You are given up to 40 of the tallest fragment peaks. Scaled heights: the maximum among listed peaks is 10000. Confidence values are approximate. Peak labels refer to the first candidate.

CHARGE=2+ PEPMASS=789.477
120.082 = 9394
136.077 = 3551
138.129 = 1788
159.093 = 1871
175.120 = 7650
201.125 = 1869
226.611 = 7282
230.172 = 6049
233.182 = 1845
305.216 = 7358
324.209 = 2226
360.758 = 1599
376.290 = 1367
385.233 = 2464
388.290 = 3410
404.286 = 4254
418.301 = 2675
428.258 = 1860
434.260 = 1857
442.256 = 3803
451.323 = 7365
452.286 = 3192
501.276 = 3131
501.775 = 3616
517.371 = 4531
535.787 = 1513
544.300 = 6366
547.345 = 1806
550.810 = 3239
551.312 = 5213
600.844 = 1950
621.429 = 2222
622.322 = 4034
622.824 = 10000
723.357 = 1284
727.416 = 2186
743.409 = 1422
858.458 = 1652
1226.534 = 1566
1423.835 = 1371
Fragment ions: y_1 +K[TMTpro] = 451.323 | y_3 +GL = 621.429 | b_1 +[TMTpro]-F = 452.286 | b_3 +FQ = 727.416 | b_4 +M = 858.458 | imm. F = 120.082 | whole tag = 305.216
Rank 1: [TMTpro]-FFQMVGLK[TMTpro]
Conf.: 99%
Chemical formula: C63[13C]14H122N12[15N]4O16S
Bond coverage: 5 of 7
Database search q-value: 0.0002
Protein match: Parvalbumin alpha (Pvalb, P32848)
Species: Mus musculus
Observed mass: 1576.939 Da
Residues whose order the peaks leave open: F2-Q3, G6-L7

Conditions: Sample origin: Mus musculus. Conditions of this sample: run type: fraction series; material: neocortex; fraction: basic pH fraction 64. Enzyme: trypsin. Fragmentation: HCD; instrument: Orbitrap Exploris 480.